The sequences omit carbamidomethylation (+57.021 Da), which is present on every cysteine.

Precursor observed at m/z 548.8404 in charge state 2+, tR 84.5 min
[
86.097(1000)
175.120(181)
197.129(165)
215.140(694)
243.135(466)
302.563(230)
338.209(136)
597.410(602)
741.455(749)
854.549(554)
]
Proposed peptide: ELLGSPVLLR (0.90)
Elemental formula: C50H89N13O14 | Theoretical neutral mass: 1095.6652 Da | Precursor error: +1.0 ppm | Explained intensity: 79% | Bond coverage: 3 of 9 | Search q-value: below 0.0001 | Stretches of unproven order: E1-L2, L3-S5, P6-L9
Matched peaks: 175.120 [y1]; 597.410 [y5]; 854.549 [y8]; 243.135 [b2]; 338.209 [b3-H2O]; 215.140 [a2]; 197.129 [int PV]; 86.097 [imm(L/I)]

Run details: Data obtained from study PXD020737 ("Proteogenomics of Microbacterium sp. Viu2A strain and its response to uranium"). The sample was sourced from Microbacterium sp. The sample: strain: Viu2A. Peptides were produced with trypsin as the protease. Mass spectrometer: Q Exactive HF.